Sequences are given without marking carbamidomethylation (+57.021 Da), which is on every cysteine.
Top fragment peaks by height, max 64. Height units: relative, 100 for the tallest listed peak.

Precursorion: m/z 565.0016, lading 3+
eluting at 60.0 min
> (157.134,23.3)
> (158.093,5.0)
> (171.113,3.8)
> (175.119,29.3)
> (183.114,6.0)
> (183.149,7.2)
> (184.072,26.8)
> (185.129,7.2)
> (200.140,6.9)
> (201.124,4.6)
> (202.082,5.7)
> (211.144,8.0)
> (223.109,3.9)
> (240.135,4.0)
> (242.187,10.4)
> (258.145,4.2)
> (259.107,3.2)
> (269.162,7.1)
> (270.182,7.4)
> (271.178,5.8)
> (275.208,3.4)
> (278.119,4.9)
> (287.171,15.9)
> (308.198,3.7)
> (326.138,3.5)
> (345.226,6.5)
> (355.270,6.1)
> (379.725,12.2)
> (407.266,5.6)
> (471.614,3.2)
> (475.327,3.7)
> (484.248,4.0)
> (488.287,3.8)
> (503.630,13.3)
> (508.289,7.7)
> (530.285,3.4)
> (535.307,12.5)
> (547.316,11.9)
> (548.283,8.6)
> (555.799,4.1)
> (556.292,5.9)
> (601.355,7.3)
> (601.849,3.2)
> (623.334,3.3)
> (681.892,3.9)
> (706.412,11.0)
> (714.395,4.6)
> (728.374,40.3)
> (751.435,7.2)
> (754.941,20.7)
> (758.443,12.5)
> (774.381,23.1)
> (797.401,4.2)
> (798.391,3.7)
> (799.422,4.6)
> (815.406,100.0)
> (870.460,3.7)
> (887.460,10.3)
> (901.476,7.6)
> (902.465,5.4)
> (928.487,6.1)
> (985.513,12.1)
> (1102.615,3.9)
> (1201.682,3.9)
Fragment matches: {"y2 +KK": 275.208, "y4 +SL": 475.327, "y7 +PAD": 758.443, "y7 2+": 379.725, "y9 2+ +EK": 508.289, "y10 +S": 1102.615, "y11 +V": 1201.682, "y13 2+ +PI": 706.412, "y14 2+ +P": 754.941, "y14 3+": 503.630, "b2 +AL": 185.129, "a2": 157.134, "int(LPP)": 308.198, "int(PPIV)": 407.266}
Match: ALPPIVSEKPADSLKK - confident, 99%
Mass error: +0.5 ppm; Matched intensity: 21%; Organism: Bombyx mori; Precursor neutral mass: 1691.983 Da; Order not shown by the fragments: A1-L2, P4-I5, E8-K9, P10-D12, S13-L14

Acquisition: The sample analysed here came from Bombyx mori. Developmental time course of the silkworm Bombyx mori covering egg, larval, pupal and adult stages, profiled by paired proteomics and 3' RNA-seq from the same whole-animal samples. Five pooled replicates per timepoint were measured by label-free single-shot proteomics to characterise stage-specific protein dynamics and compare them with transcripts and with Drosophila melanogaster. Experimental condition: material: whole animal; time: pupa, day 3 post-pupation; stage: pupa. The protease used was trypsin. Fragment spectra were generated by HCD and measured on Orbitrap Exploris 480.